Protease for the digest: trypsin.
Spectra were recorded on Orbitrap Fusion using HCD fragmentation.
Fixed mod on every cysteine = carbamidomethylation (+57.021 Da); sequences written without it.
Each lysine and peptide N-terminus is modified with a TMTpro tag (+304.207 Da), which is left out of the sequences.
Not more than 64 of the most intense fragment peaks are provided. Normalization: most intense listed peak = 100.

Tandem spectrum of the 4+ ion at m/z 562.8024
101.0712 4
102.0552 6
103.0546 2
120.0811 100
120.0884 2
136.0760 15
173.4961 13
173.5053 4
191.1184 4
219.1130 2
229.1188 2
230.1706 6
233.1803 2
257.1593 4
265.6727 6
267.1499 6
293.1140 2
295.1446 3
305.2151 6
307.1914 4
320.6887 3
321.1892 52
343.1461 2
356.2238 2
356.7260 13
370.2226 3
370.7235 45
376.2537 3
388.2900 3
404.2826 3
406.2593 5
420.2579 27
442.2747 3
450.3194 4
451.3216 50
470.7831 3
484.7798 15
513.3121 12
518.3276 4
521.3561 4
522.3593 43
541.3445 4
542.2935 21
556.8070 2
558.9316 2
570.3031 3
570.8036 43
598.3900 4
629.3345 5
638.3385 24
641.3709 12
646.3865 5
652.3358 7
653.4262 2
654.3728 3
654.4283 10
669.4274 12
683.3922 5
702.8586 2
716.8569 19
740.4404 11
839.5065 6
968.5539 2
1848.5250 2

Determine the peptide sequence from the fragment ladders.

Precursor neutral mass is 2247.180 Da (m/z 562.8024, charge state 4+).

Starting from water plus a proton (19.018), the y series reads from the C-terminus:
y1 451.3216: +432.3038 = K(+304.21)
y2 522.3593: +71.0377 = A
y3 669.4274: +147.0681 = F
What remains between the final y ion and the whole peptide (MH+)? 1578.76 = residues not identified by this step

Take a proton (1.007) as the start and read the b series from the N-terminus:
b1 376.2537: +375.2464 = A with the terminal +304.21
b2 513.3121: +137.0584 = H
b3 641.3709: +128.0588 = Q
b4 740.4404: +99.0695 = V
b5 839.5065: +99.0661 = V
b6 968.5539: +129.0474 = E

b 968.5539 plus y 669.4274 differs from the neutral mass plus two protons by 611.21 = residues not identified by this step

So far the sequence reads AHQVVE(611.21 Da)FAK, with masses in place of the unread parts.

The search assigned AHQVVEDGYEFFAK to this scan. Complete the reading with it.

DGYEF accounts for the 611.21 gap (calc. 611.223).
Its calculated mass is 2247.182 Da, and the precursor gives 2247.180.

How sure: 0.99
Marked peaks: y1 451.3216; y2 522.3593; y3 669.4274; b1 376.2537; b2 513.3121; b2²⁺ 257.1593; b3 641.3709; b3²⁺ 321.1892; b4 740.4404; b4²⁺ 370.7235; b5 839.5065; b5²⁺ 420.2579; b6 968.5539; b6²⁺ 484.7798; b7²⁺ 542.2935; b8²⁺ 570.8036; b9²⁺ 652.3358; b10²⁺ 716.8569; internal FA-CO 191.1184; internal FA 219.1130; internal VE 229.1188; internal FF-CO 267.1499; internal YE 293.1140; internal FF 295.1446; imm Q 101.0712; imm E 102.0552; imm F 120.0811; imm Y 136.0760; whole tag 305.2151